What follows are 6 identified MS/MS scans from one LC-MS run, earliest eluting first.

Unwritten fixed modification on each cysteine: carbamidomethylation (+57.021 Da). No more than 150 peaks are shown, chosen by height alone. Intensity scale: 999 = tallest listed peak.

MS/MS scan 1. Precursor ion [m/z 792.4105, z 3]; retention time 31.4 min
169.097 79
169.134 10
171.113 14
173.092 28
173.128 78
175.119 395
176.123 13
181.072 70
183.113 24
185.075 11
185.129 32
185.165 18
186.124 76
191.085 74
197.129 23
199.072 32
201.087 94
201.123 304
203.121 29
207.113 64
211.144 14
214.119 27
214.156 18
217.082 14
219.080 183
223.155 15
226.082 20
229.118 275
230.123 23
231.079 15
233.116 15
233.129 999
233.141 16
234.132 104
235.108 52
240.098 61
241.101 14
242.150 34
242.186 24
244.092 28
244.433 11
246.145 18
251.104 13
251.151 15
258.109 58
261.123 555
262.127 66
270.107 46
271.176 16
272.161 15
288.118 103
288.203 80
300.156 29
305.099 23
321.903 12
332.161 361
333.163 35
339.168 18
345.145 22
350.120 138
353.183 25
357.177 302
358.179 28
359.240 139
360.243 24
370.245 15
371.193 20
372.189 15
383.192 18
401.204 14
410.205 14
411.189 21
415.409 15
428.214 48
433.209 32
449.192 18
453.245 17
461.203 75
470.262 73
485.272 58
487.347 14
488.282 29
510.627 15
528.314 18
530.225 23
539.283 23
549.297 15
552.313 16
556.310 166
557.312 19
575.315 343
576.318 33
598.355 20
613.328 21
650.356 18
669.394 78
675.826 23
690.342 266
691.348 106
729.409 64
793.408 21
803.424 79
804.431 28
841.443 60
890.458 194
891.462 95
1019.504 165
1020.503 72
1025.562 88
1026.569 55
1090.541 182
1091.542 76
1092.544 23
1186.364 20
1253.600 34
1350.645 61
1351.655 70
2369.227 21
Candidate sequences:
* VEQLKQDLAPYAESLDSEALR | very high, 99%
Elemental formula: C103H167N27O37 | Precursor mass error: +3.4 ppm | Matched intensity: 81% | Order not shown by the fragments: V1-E2, Q6-D7, L8-A9
Assignments: 169.097 -> internal AP, 173.092 -> internal AE-CO, 175.119 -> y1, 176.123 -> y1+i, 185.129 -> internal LA, 199.072 -> internal ES-H2O, 201.087 -> internal AE, 201.123 -> a2, 207.113 -> internal YA-CO, 214.156 -> internal QL-CO, 217.082 -> internal ES, 229.118 -> b2, 230.123 -> b2+i, 233.129 -> internal PY-CO, 234.132 -> internal PY-CO+i, 235.108 -> internal YA, 240.098 -> internal EQ-H2O, 241.101 -> internal EQ-H2O+i, 242.150 -> internal QL, 242.186 -> internal LK, 244.092 -> internal QD, 258.109 -> internal EQ, 261.123 -> internal PY, 262.127 -> internal PY+i, 270.107 -> internal AES-H2O, 271.176 -> y2-NH3, 288.118 -> internal AES, 288.203 -> y2, 300.156 -> internal DLA, 332.161 -> internal APY, 333.163 -> internal APY+i, 339.168 -> b3-H2O, 353.183 -> internal EQL-H2O, 357.177 -> b3, 358.179 -> b3+i, 359.240 -> y3, 360.243 -> y3+i, 370.245 -> internal QLK, 371.193 -> internal EQL, 372.189 -> internal KQD, 401.204 -> internal AESL, 428.214 -> internal QDLA, 461.203 -> internal PYAE, 470.262 -> b4, 485.272 -> internal LKQD, 488.282 -> y4, 575.315 -> y5, 576.318 -> y5+i, 598.355 -> b5, 675.826 -> y12²⁺, 690.342 -> y6, 691.348 -> y6+i, 803.424 -> y7, 804.431 -> y7+i, 841.443 -> b7, 890.458 -> y8, 891.462 -> y8+i, 1019.504 -> y9, 1020.503 -> y9+i, 1025.562 -> b9, 1026.569 -> b9+i, 1090.541 -> y10, 1091.542 -> y10+i, 1092.544 -> y10+2i, 1253.600 -> y11, 1350.645 -> y12, 1351.655 -> y12+i

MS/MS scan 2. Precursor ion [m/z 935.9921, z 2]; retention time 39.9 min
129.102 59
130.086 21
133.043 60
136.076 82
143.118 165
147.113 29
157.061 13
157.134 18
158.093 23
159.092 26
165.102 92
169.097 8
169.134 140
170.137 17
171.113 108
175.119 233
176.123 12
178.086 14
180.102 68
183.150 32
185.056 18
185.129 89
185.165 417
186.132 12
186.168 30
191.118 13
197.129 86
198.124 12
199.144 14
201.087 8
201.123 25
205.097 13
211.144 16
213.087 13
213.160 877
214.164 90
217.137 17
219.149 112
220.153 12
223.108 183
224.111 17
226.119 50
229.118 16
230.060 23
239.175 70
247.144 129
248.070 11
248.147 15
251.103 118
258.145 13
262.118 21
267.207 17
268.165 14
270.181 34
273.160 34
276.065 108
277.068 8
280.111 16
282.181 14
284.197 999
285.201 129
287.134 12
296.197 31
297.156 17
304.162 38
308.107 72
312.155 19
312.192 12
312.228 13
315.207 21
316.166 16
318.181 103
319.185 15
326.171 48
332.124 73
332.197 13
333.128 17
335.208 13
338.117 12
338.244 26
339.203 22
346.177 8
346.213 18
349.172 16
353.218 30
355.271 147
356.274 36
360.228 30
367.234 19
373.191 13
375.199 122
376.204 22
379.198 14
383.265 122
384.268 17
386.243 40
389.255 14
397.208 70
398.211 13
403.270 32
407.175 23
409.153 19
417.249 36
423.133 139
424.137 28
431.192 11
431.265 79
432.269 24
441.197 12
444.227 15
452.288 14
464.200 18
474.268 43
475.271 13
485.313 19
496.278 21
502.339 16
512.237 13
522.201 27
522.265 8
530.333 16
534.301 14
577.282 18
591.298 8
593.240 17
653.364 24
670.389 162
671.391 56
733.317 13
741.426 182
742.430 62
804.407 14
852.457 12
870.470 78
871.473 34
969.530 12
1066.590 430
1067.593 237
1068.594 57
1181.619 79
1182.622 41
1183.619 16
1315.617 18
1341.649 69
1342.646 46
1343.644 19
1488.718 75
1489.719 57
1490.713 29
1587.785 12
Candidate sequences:
* VLAVFCDPVEAPVVAER | very high, 99%
Elemental formula: C84H135N21O25S | Precursor mass error: +2.0 ppm | Matched intensity: 80% | Order not shown by the fragments: V1-L2, P12-V13
Assignments: 133.043 -> imm. C(cam), 143.118 -> internal AV-CO, 157.134 -> internal LA-CO, 158.093 -> y1-NH3, 169.097 -> internal AP, 169.134 -> internal PV-CO, 170.137 -> internal PV-CO+i, 171.113 -> internal AV, 175.119 -> y1, 176.123 -> y1+i, 185.129 -> internal LA, 185.165 -> a2, 186.132 -> internal LA+i, 186.168 -> a2+i, 197.129 -> internal PV, 199.144 -> internal VV, 201.087 -> internal EA, 201.123 -> internal VE-CO, 213.087 -> internal DP, 213.160 -> b2, 214.164 -> b2+i, 219.149 -> internal VF-CO, 220.153 -> internal VF-CO+i, 229.118 -> internal VE, 247.144 -> internal VF, 248.070 -> internal CD-CO, 248.147 -> internal VF+i, 268.165 -> internal APV, 270.181 -> internal VVA, 276.065 -> internal CD, 277.068 -> internal CD+i, 280.111 -> internal FC-CO, 284.197 -> b3, 285.201 -> b3+i, 287.134 -> y2-NH3, 296.197 -> internal PVV, 304.162 -> y2, 308.107 -> internal FC, 312.155 -> internal DPV, 318.181 -> internal AVF, 319.185 -> internal AVF+i, 326.171 -> internal PVE, 355.271 -> a4, 356.274 -> a4+i, 367.234 -> internal APVV, 375.199 -> y3, 376.204 -> y3+i, 383.265 -> b4, 384.268 -> b4+i, 397.208 -> internal PVEA, 398.211 -> internal PVEA+i, 407.175 -> internal VFC, 423.133 -> internal FCD, 424.137 -> internal FCD+i, 431.265 -> internal LAVF, 432.269 -> internal LAVF+i, 441.197 -> internal DPVE, 474.268 -> y4, 475.271 -> y4+i, 496.278 -> internal PVVAE, 502.339 -> a5, 522.201 -> internal VFCD, 530.333 -> b5, 653.364 -> y6-NH3, 670.389 -> y6, 671.391 -> y6+i, 741.426 -> y7, 742.430 -> y7+i, 852.457 -> y8-H2O, 870.470 -> y8, 871.473 -> y8+i, 969.530 -> y9, 1066.590 -> y10, 1067.593 -> y10+i, 1068.594 -> y10+2i, 1181.619 -> y11, 1182.622 -> y11+i, 1183.619 -> y11+2i, 1341.649 -> y12, 1342.646 -> y12+i, 1343.644 -> y12+2i, 1488.718 -> y13, 1489.719 -> y13+i, 1490.713 -> y13+2i, 1587.785 -> y14

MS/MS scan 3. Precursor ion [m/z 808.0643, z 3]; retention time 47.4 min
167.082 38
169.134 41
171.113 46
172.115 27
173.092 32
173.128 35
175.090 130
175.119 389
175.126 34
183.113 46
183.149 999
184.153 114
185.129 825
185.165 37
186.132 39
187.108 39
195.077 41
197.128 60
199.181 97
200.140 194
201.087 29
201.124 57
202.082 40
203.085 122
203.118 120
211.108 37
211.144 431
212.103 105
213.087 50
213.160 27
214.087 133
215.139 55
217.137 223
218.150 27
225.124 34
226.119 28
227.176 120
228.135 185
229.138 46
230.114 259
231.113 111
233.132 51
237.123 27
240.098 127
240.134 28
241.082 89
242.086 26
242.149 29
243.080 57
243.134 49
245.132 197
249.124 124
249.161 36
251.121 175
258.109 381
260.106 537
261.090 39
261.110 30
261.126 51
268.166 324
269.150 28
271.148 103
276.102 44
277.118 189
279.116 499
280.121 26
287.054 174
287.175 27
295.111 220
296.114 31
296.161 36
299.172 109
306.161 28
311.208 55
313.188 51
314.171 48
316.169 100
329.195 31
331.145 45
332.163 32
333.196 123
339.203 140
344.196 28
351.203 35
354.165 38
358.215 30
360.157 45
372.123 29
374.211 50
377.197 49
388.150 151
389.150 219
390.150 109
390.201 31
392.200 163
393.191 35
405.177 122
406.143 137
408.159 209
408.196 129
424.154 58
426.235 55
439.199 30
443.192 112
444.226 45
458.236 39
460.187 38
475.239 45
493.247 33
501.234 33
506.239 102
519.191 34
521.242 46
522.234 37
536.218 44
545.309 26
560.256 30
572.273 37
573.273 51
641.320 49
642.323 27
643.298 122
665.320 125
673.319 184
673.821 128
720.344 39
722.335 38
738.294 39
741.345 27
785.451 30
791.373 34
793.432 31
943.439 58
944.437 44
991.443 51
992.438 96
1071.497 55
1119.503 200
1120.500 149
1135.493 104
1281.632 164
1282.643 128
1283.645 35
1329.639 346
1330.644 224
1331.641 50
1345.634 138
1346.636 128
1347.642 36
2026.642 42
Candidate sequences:
* LAMQEFM(+15.99)ILPIGASNFHEAMR | very high, 99%
Elemental formula: C107H168N28O30S3 | Precursor mass error: +2.8 ppm | Matched intensity: 19% | Order not shown by the fragments: L1-A2, M7-L9, P10-I11, G12-A13, S14-F16
Assignments: 175.119 -> y1, 185.129 -> b2, 186.132 -> b2+i, 306.161 -> y2, 316.169 -> b3, 377.197 -> y3, 444.226 -> b4, 506.239 -> y4, 560.256 -> y10²⁺, 573.273 -> b5, 643.298 -> y5, 665.320 -> y12²⁺, 720.344 -> b6, 991.443 -> y8, 1119.503 -> y10, 1120.500 -> y10+i, 1329.639 -> y12, 1330.644 -> y12+i, 1331.641 -> y12+2i

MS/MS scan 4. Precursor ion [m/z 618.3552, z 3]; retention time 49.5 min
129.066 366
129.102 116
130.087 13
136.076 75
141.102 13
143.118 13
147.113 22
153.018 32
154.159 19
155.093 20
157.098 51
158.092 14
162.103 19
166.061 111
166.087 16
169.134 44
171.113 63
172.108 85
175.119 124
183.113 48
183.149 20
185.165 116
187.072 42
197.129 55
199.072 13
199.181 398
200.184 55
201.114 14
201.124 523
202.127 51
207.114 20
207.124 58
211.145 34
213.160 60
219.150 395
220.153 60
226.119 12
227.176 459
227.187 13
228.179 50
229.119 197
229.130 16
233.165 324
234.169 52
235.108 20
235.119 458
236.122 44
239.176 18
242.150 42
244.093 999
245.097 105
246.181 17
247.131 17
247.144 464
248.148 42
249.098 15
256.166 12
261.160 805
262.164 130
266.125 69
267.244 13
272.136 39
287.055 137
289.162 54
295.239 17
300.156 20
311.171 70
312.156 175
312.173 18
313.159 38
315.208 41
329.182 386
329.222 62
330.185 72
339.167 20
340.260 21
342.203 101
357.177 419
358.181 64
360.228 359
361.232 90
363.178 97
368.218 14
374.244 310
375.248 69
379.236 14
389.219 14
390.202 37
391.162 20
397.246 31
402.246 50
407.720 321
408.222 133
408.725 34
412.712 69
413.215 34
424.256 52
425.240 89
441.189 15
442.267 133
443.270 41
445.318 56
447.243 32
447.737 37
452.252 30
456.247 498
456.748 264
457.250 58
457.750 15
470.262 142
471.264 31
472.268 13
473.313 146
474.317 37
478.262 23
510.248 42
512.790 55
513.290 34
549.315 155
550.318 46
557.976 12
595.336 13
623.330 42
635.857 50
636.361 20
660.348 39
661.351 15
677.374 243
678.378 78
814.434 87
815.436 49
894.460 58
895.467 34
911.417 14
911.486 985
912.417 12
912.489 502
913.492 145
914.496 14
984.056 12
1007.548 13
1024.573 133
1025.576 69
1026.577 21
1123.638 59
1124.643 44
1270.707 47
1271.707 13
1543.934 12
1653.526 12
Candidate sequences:
* GADILIFVIPHQFINR | very high, 99%
Elemental formula: C88H137N23O21 | Precursor mass error: +4.2 ppm | Matched intensity: 55% | Order not shown by the fragments: G1-A2
Assignments: 129.066 -> b2, 158.092 -> y1-NH3, 175.119 -> y1, 244.093 -> b3, 245.097 -> b3+i, 272.136 -> y2-NH3, 289.162 -> y2, 300.156 -> internal ADI, 329.182 -> a4, 330.185 -> a4+i, 339.167 -> b4-H2O, 340.260 -> internal ILI, 342.203 -> internal DIL, 357.177 -> b4, 358.181 -> b4+i, 360.228 -> internal IFV, 361.232 -> internal IFV+i, 363.178 -> internal PHQ, 374.244 -> internal LIF, 375.248 -> internal LIF+i, 389.219 -> internal QFI, 402.246 -> y3, 407.720 -> y6²⁺, 408.222 -> y6²⁺+i, 408.725 -> y6²⁺+2i, 442.267 -> a5, 443.270 -> a5+i, 447.737 -> y7-NH3²⁺, 452.252 -> b5-H2O, 456.247 -> y7²⁺, 456.748 -> y7²⁺+i, 457.250 -> y7²⁺+2i, 457.750 -> y7²⁺+3i, 470.262 -> b5, 471.264 -> b5+i, 472.268 -> b5+2i, 473.313 -> internal LIFV, 474.317 -> internal LIFV+i, 510.248 -> internal PHQF, 512.790 -> y8²⁺, 513.290 -> y8²⁺+i, 549.315 -> y4, 550.318 -> y4+i, 623.330 -> internal PHQFI, 635.857 -> y10²⁺, 636.361 -> y10²⁺+i, 660.348 -> y5-NH3, 661.351 -> y5-NH3+i, 677.374 -> y5, 678.378 -> y5+i, 814.434 -> y6, 815.436 -> y6+i, 894.460 -> y7-NH3, 895.467 -> y7-NH3+i, 911.486 -> y7, 912.489 -> y7+i, 913.492 -> y7+2i, 914.496 -> y7+3i, 1007.548 -> y8-NH3, 1024.573 -> y8, 1025.576 -> y8+i, 1026.577 -> y8+2i, 1123.638 -> y9, 1124.643 -> y9+i, 1270.707 -> y10, 1271.707 -> y10+i

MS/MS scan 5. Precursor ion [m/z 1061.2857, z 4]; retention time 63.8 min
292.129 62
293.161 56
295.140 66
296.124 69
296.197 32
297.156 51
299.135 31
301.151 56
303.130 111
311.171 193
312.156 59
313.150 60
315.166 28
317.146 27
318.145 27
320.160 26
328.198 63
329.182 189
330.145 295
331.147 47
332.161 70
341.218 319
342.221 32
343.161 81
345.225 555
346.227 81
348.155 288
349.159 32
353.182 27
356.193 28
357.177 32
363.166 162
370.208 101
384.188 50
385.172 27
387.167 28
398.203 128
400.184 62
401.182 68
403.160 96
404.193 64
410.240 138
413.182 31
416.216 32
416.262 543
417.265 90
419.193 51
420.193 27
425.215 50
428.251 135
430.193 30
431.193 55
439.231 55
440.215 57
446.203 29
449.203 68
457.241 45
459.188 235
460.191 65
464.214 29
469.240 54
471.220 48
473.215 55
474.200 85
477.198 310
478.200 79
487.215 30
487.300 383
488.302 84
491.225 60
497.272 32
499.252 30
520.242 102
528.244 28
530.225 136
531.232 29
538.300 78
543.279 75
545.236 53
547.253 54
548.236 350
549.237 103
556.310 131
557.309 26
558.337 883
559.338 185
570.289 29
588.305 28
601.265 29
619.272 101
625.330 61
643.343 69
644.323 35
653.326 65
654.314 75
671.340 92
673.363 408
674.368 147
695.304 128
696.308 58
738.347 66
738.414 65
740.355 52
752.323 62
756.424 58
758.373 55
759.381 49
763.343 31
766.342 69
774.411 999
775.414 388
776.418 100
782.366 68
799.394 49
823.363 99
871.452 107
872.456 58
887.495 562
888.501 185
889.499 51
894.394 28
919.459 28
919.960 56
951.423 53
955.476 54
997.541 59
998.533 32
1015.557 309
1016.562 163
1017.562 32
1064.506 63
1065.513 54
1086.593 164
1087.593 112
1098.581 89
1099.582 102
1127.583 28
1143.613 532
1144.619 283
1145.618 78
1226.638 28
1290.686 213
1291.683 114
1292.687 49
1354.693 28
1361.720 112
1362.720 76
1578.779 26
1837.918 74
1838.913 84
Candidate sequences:
* VQLSQSLDNLQQYAQTTSQSLAPYSEAFGAQLTDAAAAVR | very high, 99%
Elemental formula: C183H289N51O65 | Precursor mass error: +6.1 ppm | Matched intensity: 77% | Order not shown by the fragments: V1-L3, N9-L10, Y13-A22, P23-E26, A38-R40
Assignments: 292.129 -> internal QY, 299.135 -> internal TSQ-H2O, 301.151 -> internal AQT, 303.130 -> internal SQS, 311.171 -> internal QLS-H2O, 317.146 -> internal TSQ, 328.198 -> y3-NH3, 329.182 -> internal QLS, 330.145 -> internal PYS-H2O, 331.147 -> internal PYS-H2O+i, 332.161 -> internal APY, 341.218 -> b3, 342.221 -> b3+i, 343.161 -> internal LDN, 345.225 -> y3, 346.227 -> y3+i, 348.155 -> internal PYS, 349.159 -> internal PYS+i, 356.193 -> internal NLQ, 363.166 -> internal QYA, 370.208 -> internal LQQ, 404.193 -> internal FGAQ, 410.240 -> b4-H2O, 416.216 -> internal LSQS, 416.262 -> y4, 417.265 -> y4+i, 419.193 -> internal APYS, 420.193 -> internal APYS+i, 428.251 -> b4, 430.193 -> internal SLDN, 457.241 -> internal QLSQ, 464.214 -> internal YAQT, 471.220 -> internal DNLQ, 477.198 -> internal PYSE, 478.200 -> internal PYSE+i, 487.300 -> y5, 488.302 -> y5+i, 491.225 -> internal QQYA, 538.300 -> b5-H2O, 548.236 -> internal PYSEA, 549.237 -> internal PYSEA+i, 556.310 -> b5, 557.309 -> b5+i, 558.337 -> y6, 559.338 -> y6+i, 625.330 -> b6-H2O, 643.343 -> b6, 673.363 -> y7, 674.368 -> y7+i, 695.304 -> internal PYSEAF, 696.308 -> internal PYSEAF+i, 738.414 -> b7-H2O, 756.424 -> b7, 774.411 -> y8, 775.414 -> y8+i, 776.418 -> y8+2i, 871.452 -> b8, 872.456 -> b8+i, 887.495 -> y9, 888.501 -> y9+i, 889.499 -> y9+2i, 919.459 -> y18²⁺, 919.960 -> y18²⁺+i, 997.541 -> y10-H2O, 1015.557 -> y10, 1016.562 -> y10+i, 1017.562 -> y10+2i, 1086.593 -> y11, 1087.593 -> y11+i, 1098.581 -> b10, 1099.582 -> b10+i, 1143.613 -> y12, 1144.619 -> y12+i, 1145.618 -> y12+2i, 1226.638 -> b11, 1290.686 -> y13, 1291.683 -> y13+i, 1292.687 -> y13+2i, 1354.693 -> b12, 1361.720 -> y14, 1362.720 -> y14+i, 1837.918 -> y18, 1838.913 -> y18+i

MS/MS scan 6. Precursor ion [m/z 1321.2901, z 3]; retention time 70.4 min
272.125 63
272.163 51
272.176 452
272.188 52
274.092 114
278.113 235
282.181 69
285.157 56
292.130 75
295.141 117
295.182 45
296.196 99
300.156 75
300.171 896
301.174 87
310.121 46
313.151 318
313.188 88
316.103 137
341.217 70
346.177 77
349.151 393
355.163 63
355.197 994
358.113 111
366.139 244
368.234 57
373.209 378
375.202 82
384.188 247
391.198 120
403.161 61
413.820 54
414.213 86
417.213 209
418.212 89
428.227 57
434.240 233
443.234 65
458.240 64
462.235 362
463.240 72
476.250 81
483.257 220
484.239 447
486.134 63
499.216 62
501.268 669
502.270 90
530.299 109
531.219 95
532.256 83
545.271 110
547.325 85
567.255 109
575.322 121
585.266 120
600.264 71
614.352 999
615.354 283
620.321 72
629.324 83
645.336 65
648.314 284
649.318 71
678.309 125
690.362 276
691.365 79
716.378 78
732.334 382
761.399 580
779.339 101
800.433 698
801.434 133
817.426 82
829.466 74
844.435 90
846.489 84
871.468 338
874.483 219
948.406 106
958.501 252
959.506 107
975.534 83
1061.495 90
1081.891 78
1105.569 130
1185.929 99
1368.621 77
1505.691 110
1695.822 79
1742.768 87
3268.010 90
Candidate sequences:
* IWLGGYALTDPSQASNFLWTDGSNM(+15.99)DFSAWIQEPK | high, 90%
Elemental formula: C181H257N43O56S | Precursor mass error: +4.5 ppm | Matched intensity: 69% | Order not shown by the fragments: I1-W2, L3-Y6, D10-D26, E33-K35
Assignments: 272.176 -> a2, 278.113 -> internal GGY, 292.130 -> internal GYA, 295.141 -> internal PSQ-H2O, 300.171 -> b2, 301.174 -> b2+i, 313.151 -> internal PSQ, 349.151 -> internal SNF, 355.163 -> internal QEP, 355.197 -> y3-H2O, 373.209 -> y3, 375.202 -> internal NFL, 384.188 -> internal PSQA, 391.198 -> internal LGGY, 403.161 -> internal WTD, 414.213 -> internal WLGG, 428.227 -> internal WIQ, 458.240 -> internal SAWI, 462.235 -> internal SNFL, 463.240 -> internal SNFL+i, 483.257 -> y4-H2O, 484.239 -> y4-NH3, 501.268 -> y4, 502.270 -> y4+i, 585.266 -> internal PSQASN, 614.352 -> y5, 615.354 -> y5+i, 690.362 -> b6, 691.365 -> b6+i, 732.334 -> y12-H2O²⁺, 761.399 -> b7, 800.433 -> y6, 801.434 -> y6+i, 846.489 -> a8, 871.468 -> y7, 874.483 -> b8, 958.501 -> y8, 959.506 -> y8+i, 975.534 -> b9, 1105.569 -> y9

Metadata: Protease used: trypsin. MS instrument: Q Exactive | fragmentation: HCD.